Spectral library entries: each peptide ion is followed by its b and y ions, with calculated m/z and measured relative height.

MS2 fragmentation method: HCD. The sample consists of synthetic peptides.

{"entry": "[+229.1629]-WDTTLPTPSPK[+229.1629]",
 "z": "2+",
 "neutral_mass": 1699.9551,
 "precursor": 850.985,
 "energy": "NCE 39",
 "data": {"376.276": [11, "y1+"], "416.250": [17, "b1+"], "473.328": [100, "y2+"], "531.276": [49, "b2+"], "560.361": [9, "y3+"], "632.324": [21, "b3+"], "657.413": [64, "y4+"], "733.372": [45, "b4+"], "758.461": [7, "y5+"], "846.456": [27, "b5+"], "855.514": [32, "y6+"], "943.509": [2, "b6+"], "968.598": [4, "y7+"], "1044.556": [5, "b7+"], "1069.646": [1, "y8+"], "1170.693": [2, "y9+"], "1228.641": [1, "b9+"]}}

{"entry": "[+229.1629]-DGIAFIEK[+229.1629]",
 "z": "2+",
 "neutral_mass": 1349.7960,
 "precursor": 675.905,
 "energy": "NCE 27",
 "data": {"345.197": [91, "b1+"], "376.276": [99, "y1+"], "402.219": [19, "b2+"], "505.318": [64, "y2+"], "515.303": [100, "b3+"], "586.340": [80, "b4+"], "618.402": [46, "y3+"], "733.408": [56, "b5+"], "765.471": [72, "y4+"], "836.508": [100, "y5+"], "846.492": [41, "b6+"], "975.535": [51, "b7+"], "1006.613": [63, "y7+"]}}

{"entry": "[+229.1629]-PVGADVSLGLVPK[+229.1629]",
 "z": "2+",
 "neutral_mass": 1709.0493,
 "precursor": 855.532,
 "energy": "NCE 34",
 "data": {"327.223": [1, "b1+"], "376.276": [11, "y1+"], "426.291": [12, "b2+"], "473.328": [100, "y2+"], "483.313": [7, "b3+"], "554.350": [6, "b4+"], "572.397": [9, "y3+"], "669.377": [37, "b5+"], "685.481": [2, "y4+"], "742.502": [7, "y5+"], "768.445": [13, "b6+"], "942.619": [4, "y7+"], "968.561": [8, "b8+"], "1025.583": [30, "b9+"], "1041.687": [4, "y8+"], "1138.667": [24, "b10+"], "1156.714": [1, "y9+"], "1237.735": [17, "b11+"], "1284.772": [2, "y11+"]}}

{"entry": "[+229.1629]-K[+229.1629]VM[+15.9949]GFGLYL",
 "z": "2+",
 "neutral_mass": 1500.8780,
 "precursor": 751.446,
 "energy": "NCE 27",
 "data": {"295.165": [16, "y2+"], "445.780": [2, "b4++"], "519.315": [13, "b5++"], "547.825": [21, "b6++"], "587.428": [5, "b1+"], "604.367": [96, "b7++"], "685.899": [100, "b8++"], "833.532": [2, "b3+"], "1037.622": [1, "b5+"], "1094.643": [2, "b6+"], "1207.727": [4, "b7+"]}}

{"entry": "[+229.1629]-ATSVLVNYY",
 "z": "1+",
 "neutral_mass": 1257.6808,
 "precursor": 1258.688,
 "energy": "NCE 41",
 "data": {"301.207": [27, "b1+"], "402.255": [34, "b2+"], "489.287": [100, "b3+"], "588.355": [55, "b4+"], "701.440": [23, "b5+"], "800.508": [3, "b6+"]}}

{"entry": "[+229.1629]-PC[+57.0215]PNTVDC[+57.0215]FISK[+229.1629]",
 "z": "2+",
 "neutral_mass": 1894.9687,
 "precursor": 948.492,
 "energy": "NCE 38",
 "data": {"327.223": [6, "b1+"], "376.276": [59, "y1+"], "463.308": [96, "y2+"], "487.254": [100, "b2+"], "576.392": [30, "y3+"], "584.306": [3, "b3+"], "698.349": [25, "b4+"], "723.460": [16, "y4+"], "799.397": [28, "b5+"], "883.491": [51, "y5+"], "898.465": [16, "b6+"], "998.518": [24, "y6+"], "1013.492": [51, "b7+"], "1097.586": [9, "y7+"], "1173.523": [14, "b8+"], "1198.634": [7, "y8+"], "1312.677": [3, "y9+"], "1320.591": [15, "b9+"], "1409.730": [22, "y10+"], "1433.675": [9, "b10+"], "1520.708": [3, "b11+"], "1569.760": [4, "y11+"]}}

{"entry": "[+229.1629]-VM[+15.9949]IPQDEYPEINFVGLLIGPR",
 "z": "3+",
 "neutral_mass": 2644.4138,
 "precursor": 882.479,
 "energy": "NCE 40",
 "data": {"175.119": [12, "y1+"], "272.172": [8, "y2+"], "329.193": [27, "y3+"], "329.239": [18, "b1+"], "442.277": [12, "y4+"], "476.274": [58, "b2+"], "555.361": [12, "y5+"], "589.358": [100, "b3+"], "668.445": [8, "y6+"], "686.411": [3, "b4+"], "725.467": [57, "y7+"], "814.469": [14, "b5+"], "824.535": [41, "y8+"], "929.496": [28, "b6+"], "971.604": [30, "y9+"], "1058.539": [46, "b7+"], "1085.647": [53, "y10+"], "1198.731": [25, "y11+"], "1221.602": [37, "b8+"], "1327.773": [11, "y12+"], "1424.826": [56, "y13+"], "1447.698": [4, "b10+"], "1587.889": [3, "y14+"]}}

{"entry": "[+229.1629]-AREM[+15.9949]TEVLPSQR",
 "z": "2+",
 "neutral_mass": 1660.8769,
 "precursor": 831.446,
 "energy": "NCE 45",
 "data": {"175.119": [100, "y1+"], "301.207": [19, "b1+"], "303.178": [8, "y2+"], "390.210": [3, "y3+"], "457.308": [16, "b2+"], "482.242": [4, "b6++"], "487.262": [29, "y4+"], "586.351": [4, "b3+"], "600.346": [9, "y5+"], "699.415": [17, "y6+"], "828.457": [40, "y7+"], "929.505": [11, "y8+"], "963.477": [3, "b6+"], "1062.545": [1, "b7+"]}}

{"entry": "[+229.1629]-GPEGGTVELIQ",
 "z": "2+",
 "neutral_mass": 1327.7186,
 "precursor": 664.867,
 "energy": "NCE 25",
 "data": {"147.076": [98, "y1+"], "260.160": [52, "y2+"], "373.245": [5, "y3+"], "502.287": [5, "y4+"], "513.287": [4, "b3+"], "627.330": [4, "b5+"], "728.378": [20, "b6+"], "827.446": [20, "b7+"], "956.489": [98, "b8+"], "1069.573": [100, "b9+"], "1182.657": [62, "b10+"]}}

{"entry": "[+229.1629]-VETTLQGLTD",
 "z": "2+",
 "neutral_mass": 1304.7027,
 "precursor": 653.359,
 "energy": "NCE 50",
 "data": {"134.045": [17, "y1+"], "235.092": [28, "y2+"], "329.239": [100, "b1+"], "458.281": [86, "b2+"], "559.329": [76, "b3+"], "660.377": [84, "b4+"], "773.461": [19, "b5+"], "901.519": [8, "b6+"], "958.541": [4, "b7+"]}}

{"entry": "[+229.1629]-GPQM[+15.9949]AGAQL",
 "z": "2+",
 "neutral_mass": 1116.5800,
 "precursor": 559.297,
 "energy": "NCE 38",
 "data": {"132.102": [11, "y1+"], "260.160": [16, "y2+"], "287.192": [9, "b1+"], "384.244": [2, "b2+"], "512.303": [100, "b3+"], "659.338": [43, "b4+"], "730.376": [23, "b5+"], "787.397": [50, "b6+"], "858.434": [36, "b7+"], "986.493": [5, "b8+"]}}

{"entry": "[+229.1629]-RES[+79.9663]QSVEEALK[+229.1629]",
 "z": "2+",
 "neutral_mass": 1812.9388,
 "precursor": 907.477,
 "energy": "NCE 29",
 "data": {"376.276": [100, "y1+"], "386.271": [47, "b1+"], "489.360": [25, "y2+"], "515.314": [28, "b2+"], "560.397": [50, "y3+"], "627.782": [5, "b8++"], "689.440": [33, "y4+"], "810.371": [7, "b4+"], "818.482": [35, "y5+"], "917.551": [14, "y6+"], "996.471": [7, "b6+"], "1004.583": [30, "y7+"], "1125.514": [13, "b7+"], "1132.641": [31, "y8+"], "1254.557": [9, "b8+"], "1299.640": [8, "y9+"], "1325.594": [5, "b9+"], "1438.678": [9, "b10+"]}}

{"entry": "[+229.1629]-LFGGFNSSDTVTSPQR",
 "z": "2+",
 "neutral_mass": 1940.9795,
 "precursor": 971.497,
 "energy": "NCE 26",
 "data": {"343.254": [75, "b1+"], "490.323": [50, "b2+"], "788.426": [100, "y7+"], "1154.568": [75, "b9+"], "1452.671": [25, "y14+"], "1599.740": [25, "y15+"]}}

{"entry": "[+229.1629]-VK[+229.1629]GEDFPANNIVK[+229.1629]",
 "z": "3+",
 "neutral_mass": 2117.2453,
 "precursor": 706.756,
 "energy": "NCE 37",
 "data": {"329.239": [4, "b1+"], "343.752": [2, "b2++"], "376.276": [33, "y1+"], "436.784": [6, "b4++"], "475.344": [48, "y2+"], "492.806": [3, "y7++"], "494.297": [100, "b5++"], "567.832": [37, "b6++"], "588.428": [12, "y3+"], "616.358": [12, "b7++"], "651.877": [12, "b8++"], "686.497": [1, "b2+"], "702.471": [10, "y4+"], "708.898": [16, "b9++"], "765.919": [15, "b10++"], "816.514": [7, "y5+"], "822.461": [3, "b11++"], "871.996": [1, "b12++"], "872.561": [2, "b4+"], "887.551": [5, "y6+"], "895.514": [1, "y12++"], "984.604": [7, "y7+"], "987.588": [12, "b5+"], "1131.672": [3, "y8+"], "1134.656": [5, "b6+"]}}